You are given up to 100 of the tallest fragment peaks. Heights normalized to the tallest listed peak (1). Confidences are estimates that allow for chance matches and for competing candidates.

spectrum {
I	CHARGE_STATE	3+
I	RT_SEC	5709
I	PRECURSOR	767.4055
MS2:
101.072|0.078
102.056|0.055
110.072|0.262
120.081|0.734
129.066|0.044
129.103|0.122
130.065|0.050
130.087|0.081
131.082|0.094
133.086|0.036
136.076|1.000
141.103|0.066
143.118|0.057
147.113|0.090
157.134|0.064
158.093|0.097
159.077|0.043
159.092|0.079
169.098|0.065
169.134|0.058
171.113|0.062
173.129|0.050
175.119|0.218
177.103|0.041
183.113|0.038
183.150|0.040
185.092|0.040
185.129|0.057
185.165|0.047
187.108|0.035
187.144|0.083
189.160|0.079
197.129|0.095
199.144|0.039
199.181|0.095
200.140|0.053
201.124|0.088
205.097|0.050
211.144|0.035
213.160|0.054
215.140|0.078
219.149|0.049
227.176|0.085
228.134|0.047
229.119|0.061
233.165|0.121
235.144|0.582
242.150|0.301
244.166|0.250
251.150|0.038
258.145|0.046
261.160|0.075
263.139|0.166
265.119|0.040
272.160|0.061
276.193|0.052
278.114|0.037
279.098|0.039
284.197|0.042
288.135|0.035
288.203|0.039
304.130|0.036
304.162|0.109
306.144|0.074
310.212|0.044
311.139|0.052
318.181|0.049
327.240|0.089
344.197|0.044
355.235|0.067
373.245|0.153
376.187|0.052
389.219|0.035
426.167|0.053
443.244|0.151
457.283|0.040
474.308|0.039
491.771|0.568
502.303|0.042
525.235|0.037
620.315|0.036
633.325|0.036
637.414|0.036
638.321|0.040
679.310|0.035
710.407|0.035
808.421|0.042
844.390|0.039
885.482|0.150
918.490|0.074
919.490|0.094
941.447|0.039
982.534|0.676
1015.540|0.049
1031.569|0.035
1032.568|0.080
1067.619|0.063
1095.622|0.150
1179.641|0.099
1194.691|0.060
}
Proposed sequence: VYTGFLDYFVLPPK(+114.04)IEER
Probability: 0.90
Alternative assignments: n/a
Mods: a diglycine remnant of ubiquitin on K14
Theoretical neutral mass: 2299.1889 Da
Explained intensity: 59%
From protein: Transmembrane protein 131 (TMEM131, Q92545)
Location: 533-550
Species: Homo sapiens
Assignments: 102.056: imm. E, 120.081: imm. F, 131.082: internal TG-CO, 136.076: imm. Y, 158.093: y1-NH3, 159.077: internal TG, 175.119: y1, 177.103: internal GF-CO, 183.150: internal LP-CO, 185.165: internal VL-CO, 201.124: internal LD-CO, 205.097: internal GF, 211.144: internal LP, 213.160: internal VL, 229.119: internal LD, 233.165: internal FL-CO, 235.144: a2, 261.160: internal FL, 263.139: b2, 265.119: internal YT, 279.098: internal DY, 288.135: internal TGF-H2O, 304.162: y2, 306.144: internal TGF, 310.212: internal VLP, 311.139: internal YF, 318.181: internal GFL, 376.187: internal FLD, 426.167: internal DYF, 443.244: y6(2+), 457.283: internal FVLP, 491.771: y7(2+), 525.235: internal DYFV, 808.421: internal PPK(+114.04)IEE, 885.482: y6, 941.447: b8-H2O, 982.534: y7, 1095.622: y8, 1194.691: y9

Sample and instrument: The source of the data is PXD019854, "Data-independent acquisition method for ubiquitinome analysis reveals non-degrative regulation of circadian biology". This one is from Homo sapiens. The digest was prepared with trypsin. Acquisition details: instrument Q Exactive, fragmentation HCD.